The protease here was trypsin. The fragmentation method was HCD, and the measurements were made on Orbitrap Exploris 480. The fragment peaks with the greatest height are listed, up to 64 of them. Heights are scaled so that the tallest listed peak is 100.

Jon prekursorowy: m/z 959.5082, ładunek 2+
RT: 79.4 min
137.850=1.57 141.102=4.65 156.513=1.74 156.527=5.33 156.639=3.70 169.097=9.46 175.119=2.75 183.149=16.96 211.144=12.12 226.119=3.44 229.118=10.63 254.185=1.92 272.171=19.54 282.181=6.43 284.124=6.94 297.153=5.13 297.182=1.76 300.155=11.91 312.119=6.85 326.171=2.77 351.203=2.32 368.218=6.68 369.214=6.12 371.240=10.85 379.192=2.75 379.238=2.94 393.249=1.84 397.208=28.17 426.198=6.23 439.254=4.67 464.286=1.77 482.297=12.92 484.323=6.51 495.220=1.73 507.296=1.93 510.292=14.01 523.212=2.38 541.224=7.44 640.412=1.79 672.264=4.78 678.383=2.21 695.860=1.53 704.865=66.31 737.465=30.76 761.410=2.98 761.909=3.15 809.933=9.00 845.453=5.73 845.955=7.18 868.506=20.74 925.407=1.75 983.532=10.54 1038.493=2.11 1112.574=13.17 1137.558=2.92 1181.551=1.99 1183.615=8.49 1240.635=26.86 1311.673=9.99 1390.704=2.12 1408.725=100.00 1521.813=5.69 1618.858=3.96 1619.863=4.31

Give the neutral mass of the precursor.
M = (m/z − 1.00728) × 2 = 1917.002 Da.

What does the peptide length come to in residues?
Residue count: 19.

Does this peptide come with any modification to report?
No.

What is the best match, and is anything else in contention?
1) IDAPLPAGAEDMPGVIVPR (near certain)

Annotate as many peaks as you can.
141.102 = int AP-CO, 169.097 = int AP, 175.119 = y_1, 183.149 = int PL-CO, 211.144 = int PL, 226.119 = int PAG, 229.118 = b_2, 272.171 = y_2, 282.181 = int APL, 284.124 = int DAP, 297.153 = int PAGA, 300.155 = b_3, 369.214 = a_4, 371.240 = y_3, 397.208 = b_4, 426.198 = int PAGAE, 482.297 = a_5, 484.323 = y_4, 507.296 = int PLPAGA, 510.292 = b_5, 541.224 = int PAGAED, 640.412 = y_6, 678.383 = b_7, 695.860 = y_14-H2O 2+, 704.865 = y_14 2+, 737.465 = y_7, 761.410 = y_15 2+, 761.909 = y_15 2+ isotope, 809.933 = y_16 2+, 845.453 = y_17 2+, 845.955 = y_17 2+ isotope, 868.506 = y_8, 983.532 = y_9, 1112.574 = y_10, 1181.551 = b_12, 1183.615 = y_11, 1240.635 = y_12, 1311.673 = y_13, 1390.704 = y_14-H2O, 1408.725 = y_14, 1521.813 = y_15, 1618.858 = y_16, 1619.863 = y_16 isotope